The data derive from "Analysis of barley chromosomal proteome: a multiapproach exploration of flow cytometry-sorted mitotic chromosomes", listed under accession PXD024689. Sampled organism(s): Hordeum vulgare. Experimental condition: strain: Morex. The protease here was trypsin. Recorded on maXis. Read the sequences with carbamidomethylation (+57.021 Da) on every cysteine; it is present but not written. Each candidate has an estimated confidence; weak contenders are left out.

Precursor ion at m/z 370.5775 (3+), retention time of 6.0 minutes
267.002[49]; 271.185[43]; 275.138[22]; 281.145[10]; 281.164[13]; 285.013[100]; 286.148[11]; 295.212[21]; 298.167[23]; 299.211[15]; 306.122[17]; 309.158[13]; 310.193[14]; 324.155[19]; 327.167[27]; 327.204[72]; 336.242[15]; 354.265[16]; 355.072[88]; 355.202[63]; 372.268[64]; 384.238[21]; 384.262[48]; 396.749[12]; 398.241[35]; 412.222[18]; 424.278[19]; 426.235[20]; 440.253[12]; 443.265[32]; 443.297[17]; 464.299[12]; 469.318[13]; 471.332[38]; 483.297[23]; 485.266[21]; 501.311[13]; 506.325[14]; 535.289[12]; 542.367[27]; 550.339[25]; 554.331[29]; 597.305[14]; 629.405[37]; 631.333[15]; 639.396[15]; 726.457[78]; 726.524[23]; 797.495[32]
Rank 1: LAKAPSAVKPK
Assignment confidence: secure, 99%
Also possible: n/a
Elemental formula: C51H92N14O13 | Calculated monoisotopic mass: 1108.6968 Da | Intensity explained: 38% | Bonds covered: 6 of 10 | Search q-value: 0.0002 | Protein match: Predicted protein (LOC123452742, F2D621) | Position in protein: 115-125 | Species: Hordeum vulgare | Precursor neutral mass: 1108.711 Da | Order not fixed by the main ion series: L1-K3, K9-K11
Assignments: b3-H2O at 295.21, internal AVK at 299.21, internal APSA at 327.17, internal PSAV at 355.20, y3 at 372.27, b4 at 384.26, b5-NH3 at 464.30, y4 at 471.33, internal PSAVK at 483.30, y5 at 542.37, b6-H2O at 550.34, y6 at 629.41, b7 at 639.40, y7 at 726.46, y8 at 797.50